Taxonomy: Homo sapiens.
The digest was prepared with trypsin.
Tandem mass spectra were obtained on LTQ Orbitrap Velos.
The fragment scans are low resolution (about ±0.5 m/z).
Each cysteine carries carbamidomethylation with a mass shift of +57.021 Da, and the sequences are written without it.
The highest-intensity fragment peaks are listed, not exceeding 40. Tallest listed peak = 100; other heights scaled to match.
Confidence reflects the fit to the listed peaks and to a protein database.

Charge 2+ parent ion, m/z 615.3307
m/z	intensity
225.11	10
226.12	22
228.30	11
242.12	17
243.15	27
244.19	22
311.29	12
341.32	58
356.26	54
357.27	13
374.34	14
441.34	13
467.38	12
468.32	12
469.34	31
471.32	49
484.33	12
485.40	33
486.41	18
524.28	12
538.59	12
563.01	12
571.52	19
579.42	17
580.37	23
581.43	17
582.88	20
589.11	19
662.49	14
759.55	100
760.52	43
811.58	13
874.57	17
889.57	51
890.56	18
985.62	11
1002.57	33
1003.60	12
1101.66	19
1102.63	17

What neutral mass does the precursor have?
1228.647 Da, where the mass equals 2 times (m/z − 1.00728).

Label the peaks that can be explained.
- 228.30: b2
- 341.32: y3
- 356.26: b3
- 357.27: b3 isotope
- 471.32: b4
- 662.49: y6
- 759.55: y7
- 760.52: y7 isotope
- 874.57: y8
- 889.57: b8
- 890.56: b8 isotope
- 1002.57: y9
- 1003.60: y9 isotope
- 1101.66: y10

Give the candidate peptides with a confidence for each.
KVQDPSYAPPK, confident, 99%

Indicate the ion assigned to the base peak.
The signal at m/z 759.55 corresponds to y7, namely the last 7 residues (PSYAPPK), charge 1+.

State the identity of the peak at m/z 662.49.
The peak at m/z 662.49 is assigned to y6, which represents the last 6 residues (SYAPPK), charge 1+.